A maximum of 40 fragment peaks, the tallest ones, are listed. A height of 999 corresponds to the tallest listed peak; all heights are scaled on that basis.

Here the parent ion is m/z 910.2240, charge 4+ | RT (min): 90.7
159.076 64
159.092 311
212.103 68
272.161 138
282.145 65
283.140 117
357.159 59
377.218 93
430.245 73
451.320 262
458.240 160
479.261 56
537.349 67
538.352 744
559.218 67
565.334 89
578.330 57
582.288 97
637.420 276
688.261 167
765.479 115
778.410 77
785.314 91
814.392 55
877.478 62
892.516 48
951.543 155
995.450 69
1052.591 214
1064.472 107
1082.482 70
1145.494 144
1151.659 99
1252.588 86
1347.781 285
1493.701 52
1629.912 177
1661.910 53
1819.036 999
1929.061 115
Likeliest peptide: SALWPMQSDEPPLSVAPTTPNAPVVTGEQVSK(+304.21) [90%]
Calculated mass: 3636.8670 Da
Precursor mass error: -0.0 ppm
Intensity explained: 68%
Order not shown by the fragments: S1-A2, P5-Q7, S8-E10, P11-A16, P17-T19, P20-A22, P23-V24, G27-E28
Fragment ions: 451.32 is y1 | 538.35 is y2 | 637.42 is y3 | 765.48 is y4 | 951.54 is y6 | 1052.59 is y7 | 1151.66 is y8 | 1347.78 is y10 | 1629.91 is y13 | 1929.06 is y16 | 159.08 is b2 | 272.16 is b3 | 458.24 is b4 | 814.39 is b7 | 1145.49 is b10 | 430.25 is a4 | 212.10 is int PN | 283.14 is int PNA | 357.16 is int PMQ | 479.26 is int PNAPV | 559.22 is int PMQSD | 565.33 is int PPLSVA | 578.33 is int PNAPVV | 582.29 is int PTTPNA | 688.26 is int PMQSDE | 159.09 is imm W

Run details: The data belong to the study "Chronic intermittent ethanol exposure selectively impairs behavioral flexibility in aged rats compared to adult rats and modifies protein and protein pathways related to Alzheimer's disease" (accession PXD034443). The sample was sourced from Rattus norvegicus. Recorded for this sample: material: hippocampus; time: young adult (8 weeks old at start); tmt mix: ethanol gavage and water gavage rats; fraction: 20. Peptides were generated by digestion with trypsin. Mass spectrometer used: Q Exactive HF.